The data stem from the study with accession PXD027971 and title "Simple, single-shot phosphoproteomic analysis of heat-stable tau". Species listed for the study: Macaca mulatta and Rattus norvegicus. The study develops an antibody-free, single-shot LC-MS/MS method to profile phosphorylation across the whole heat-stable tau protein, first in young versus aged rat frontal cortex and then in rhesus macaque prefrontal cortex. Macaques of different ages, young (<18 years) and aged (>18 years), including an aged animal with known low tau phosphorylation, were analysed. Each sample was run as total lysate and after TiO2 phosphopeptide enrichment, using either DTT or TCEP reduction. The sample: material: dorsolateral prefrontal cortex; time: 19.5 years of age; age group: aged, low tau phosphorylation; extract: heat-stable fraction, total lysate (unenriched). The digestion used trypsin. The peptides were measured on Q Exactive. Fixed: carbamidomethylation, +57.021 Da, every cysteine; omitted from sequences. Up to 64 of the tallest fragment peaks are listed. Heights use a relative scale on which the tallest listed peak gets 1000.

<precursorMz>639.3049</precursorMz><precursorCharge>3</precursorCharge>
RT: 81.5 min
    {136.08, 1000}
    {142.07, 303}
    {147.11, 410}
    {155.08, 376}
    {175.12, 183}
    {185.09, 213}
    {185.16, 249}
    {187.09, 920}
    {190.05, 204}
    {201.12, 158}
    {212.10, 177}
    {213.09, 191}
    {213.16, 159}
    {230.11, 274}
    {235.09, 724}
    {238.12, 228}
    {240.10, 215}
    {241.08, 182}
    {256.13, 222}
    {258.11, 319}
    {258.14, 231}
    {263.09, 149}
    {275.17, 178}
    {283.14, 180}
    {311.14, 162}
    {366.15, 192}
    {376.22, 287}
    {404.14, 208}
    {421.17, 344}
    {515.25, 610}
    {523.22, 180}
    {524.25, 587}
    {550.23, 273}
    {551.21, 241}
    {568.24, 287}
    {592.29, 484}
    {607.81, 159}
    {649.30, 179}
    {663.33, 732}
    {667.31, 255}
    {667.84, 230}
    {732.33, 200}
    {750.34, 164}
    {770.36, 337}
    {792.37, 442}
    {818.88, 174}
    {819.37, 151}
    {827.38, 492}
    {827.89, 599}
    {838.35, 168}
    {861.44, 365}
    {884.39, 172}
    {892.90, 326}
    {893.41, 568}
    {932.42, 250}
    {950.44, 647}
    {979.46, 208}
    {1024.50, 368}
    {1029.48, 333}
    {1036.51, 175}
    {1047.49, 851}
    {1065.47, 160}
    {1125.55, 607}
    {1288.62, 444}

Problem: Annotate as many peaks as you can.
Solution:
| m/z | ion |
|---|---|
| 147.11 | y1 |
| 275.17 | y2 |
| 376.22 | y3 |
| 592.29 | y5 |
| 663.33 | y6 |
| 792.37 | y7 |
| 950.44 | y9 |
| 1047.49 | y10 |
| 524.25 | y10^2 |
| 258.11 | b2 |
| 421.17 | b3 |
| 568.24 | b4 |
| 667.31 | b5 |
| 258.14 | y2-NH3 |
| 932.42 | y9-H2O |
| 1029.48 | y10-H2O |
| 515.25 | y10-H2O^2 |
| 240.10 | b2-H2O |
| 241.08 | b2-NH3 |
| 404.14 | b3-NH3 |
| 550.23 | b4-H2O |
| 551.21 | b4-NH3 |
| 649.30 | b5-H2O |
| 750.34 | b6-H2O |
| 230.11 | a2 |
| 155.08 | int PG |
| 201.12 | int VT |
| 238.12 | int TPG-H2O |
| 256.13 | int TPG |
| 283.14 | int YF-CO |
| 311.14 | int YF |
| 136.08 | Y immonium |

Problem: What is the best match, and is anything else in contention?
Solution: QEYFVTTPGTEASETQK
P(correct): 99%
Other contenders: none

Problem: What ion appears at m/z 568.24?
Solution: Ion b4 is the peak at m/z 568.24: the first 4 residues (QEYF), charge 1+.

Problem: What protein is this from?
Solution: Ankyrin 2 (ANK2, F7H4E8, Macaca mulatta), residues 3766 to 3782; number of other genes with the same peptide: 1.